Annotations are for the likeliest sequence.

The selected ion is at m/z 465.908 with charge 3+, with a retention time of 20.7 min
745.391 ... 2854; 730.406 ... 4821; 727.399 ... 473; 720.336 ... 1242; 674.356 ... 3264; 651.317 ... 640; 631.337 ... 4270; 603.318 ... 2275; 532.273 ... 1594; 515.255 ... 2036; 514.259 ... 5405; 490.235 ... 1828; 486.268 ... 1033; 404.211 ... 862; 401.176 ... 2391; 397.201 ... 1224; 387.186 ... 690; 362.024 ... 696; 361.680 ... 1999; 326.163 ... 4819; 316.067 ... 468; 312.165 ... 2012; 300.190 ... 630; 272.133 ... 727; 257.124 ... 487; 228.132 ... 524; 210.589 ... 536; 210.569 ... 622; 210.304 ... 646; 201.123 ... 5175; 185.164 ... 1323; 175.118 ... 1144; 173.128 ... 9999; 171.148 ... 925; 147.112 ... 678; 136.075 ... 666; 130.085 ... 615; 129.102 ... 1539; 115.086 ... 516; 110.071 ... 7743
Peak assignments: 175.12 (y1), 490.24 (y4), 603.32 (y5), 674.36 (y6), 745.39 (y7), 272.13 (b2), 401.18 (b3), 514.26 (b4), 651.32 (b5), 326.16 (b5^2+), 361.68 (b6^2+), 397.20 (b7^2+), 173.13 (int LS-CO), 201.12 (int LS), 110.07 (Imm-H)
Top hit: RDELHAALSNNR (confidence 99%)
Modified residues: none; Chemical formula: C56H94N22O20; Calculated monoisotopic mass: 1394.7015 Da; Share of listed intensity explained: 63%; Cleavages seen: 8 of 11; Neutral mass: 1394.702 Da

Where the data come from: Enzymatic digestion was performed using trypsin. These spectra were measured on Q Exactive HF.